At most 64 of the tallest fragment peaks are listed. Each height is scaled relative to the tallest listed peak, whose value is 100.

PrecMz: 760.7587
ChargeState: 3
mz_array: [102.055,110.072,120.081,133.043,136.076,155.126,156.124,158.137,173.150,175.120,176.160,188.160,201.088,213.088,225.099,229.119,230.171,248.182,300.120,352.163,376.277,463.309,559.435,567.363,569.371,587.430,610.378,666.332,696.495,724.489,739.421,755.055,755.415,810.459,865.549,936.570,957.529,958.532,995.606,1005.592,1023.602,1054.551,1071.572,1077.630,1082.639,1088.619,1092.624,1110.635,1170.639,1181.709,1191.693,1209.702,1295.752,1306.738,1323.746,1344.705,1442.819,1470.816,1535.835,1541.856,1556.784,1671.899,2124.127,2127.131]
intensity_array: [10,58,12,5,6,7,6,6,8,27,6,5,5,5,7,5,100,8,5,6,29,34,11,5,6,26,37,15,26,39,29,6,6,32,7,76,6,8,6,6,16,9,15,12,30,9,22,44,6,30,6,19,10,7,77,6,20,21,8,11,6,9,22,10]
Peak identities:
230.17 whole tag
1323.75 b8
936.57 b4
110.07 H immonium
1110.64 b6
724.49 b2
610.38 y3
463.31 y2
810.46 y5
1181.71 a7
1082.64 a6
376.28 y1
739.42 y4
587.43 b1
696.50 a2
1092.62 b6-18
1470.82 b9
1442.82 a9
1209.70 b7
1023.60 b5
1071.57 y7
120.08 F immonium
559.44 a1
1541.86 b10
102.06 E immonium
1295.75 a8
1054.55 y7-17
1556.78 y12
1170.64 y8
1191.69 b7-18
995.61 a5
957.53 y6
1344.71 y10
1005.59 b5-18
213.09 internal-PD
300.12 internal-PDS
201.09 internal-AE
Leading candidate: [TMT6plex]-K[TMT6plex]HPDSSVNFAEFSK[TMT6plex]
Match probability: 99%
Modified residues: a TMT 6/10/11-plex tag on the N-terminus, a TMT 6/10/11-plex tag on K1 and a TMT 6/10/11-plex tag on K14
Chemical formula: C95[13C]12H165N22[15N]3O29
Monoisotopic mass: 2279.2519 Da
Mass error: +1.1 ppm
Intensity explained: 79%
Backbone bonds with an ion: 12 of 13
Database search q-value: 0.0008
Source protein: High mobility group protein B2 (HMGB2, P26583)
Position in protein: 30-43
Protein's organism: Homo sapiens
Observed mass: 2279.254 Da
Order not shown by the fragments: P3-D4

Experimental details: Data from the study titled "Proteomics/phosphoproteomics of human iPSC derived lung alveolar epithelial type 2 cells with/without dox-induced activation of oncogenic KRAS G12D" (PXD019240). The sample under study is from Homo sapiens. Experimental condition: strain: iPSC line with NKX2-1 GFP and SFTPC tdTomato reporters; material: iPSC-derived alveolar epithelial type 2 cells; genotype: doxycycline-inducible KRAS G12D in AAVS1; extract: whole proteome; tmt mix: doxycycline vs vehicle. The protease used was trypsin. What were the spectra measured on? Q Exactive HF-X. These are deconvoluted peaks, so an ion of higher charge, the precursor included, can appear at its 1+ m/z.